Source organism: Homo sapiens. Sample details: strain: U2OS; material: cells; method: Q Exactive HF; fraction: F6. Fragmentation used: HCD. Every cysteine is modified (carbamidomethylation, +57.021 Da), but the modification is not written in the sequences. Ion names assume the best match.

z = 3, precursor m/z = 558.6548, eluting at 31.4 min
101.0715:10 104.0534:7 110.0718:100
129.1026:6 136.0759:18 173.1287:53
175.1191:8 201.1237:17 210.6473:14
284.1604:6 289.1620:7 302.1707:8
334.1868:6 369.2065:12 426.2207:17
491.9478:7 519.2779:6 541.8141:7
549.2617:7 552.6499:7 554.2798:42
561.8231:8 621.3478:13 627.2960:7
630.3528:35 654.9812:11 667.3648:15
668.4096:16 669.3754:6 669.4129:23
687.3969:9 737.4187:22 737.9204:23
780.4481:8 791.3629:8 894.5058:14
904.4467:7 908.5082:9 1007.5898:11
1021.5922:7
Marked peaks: 101.07 [imm Q], 110.07 [imm H], 173.13 [a2+], 175.12 [y1+], 201.12 [b2+], 284.16 [b3-H2O+], 289.16 [y2+], 302.17 [b3+], 334.19 [y5++], 426.22 [y3+], 491.95 [y12+++], 552.65 [precursor-H2O+++], 554.28 [y4+], 561.82 [y9++], 621.35 [y10-H2O++], 630.35 [y10++], 667.36 [y5+], 737.42 [y12++], 737.92 [y12++ isotope], 780.45 [y6+], 894.51 [b8+], 908.51 [y7+], 1007.59 [b9+], 1021.59 [y8+]
Shortlist:
1. SLTIHTIQLIQHNR, probability 0.99
Modifications: none
Calculated monoisotopic mass: 1672.9373 Da
Precursor mass error: +3.2 ppm
Matched intensity: 74%
Protein match: STAGA complex 65 subunit gamma (SUPT7L, O94864)
Position in protein: 61-74
Neutral mass: 1672.943 Da
Stretches of unproven order: S1-L2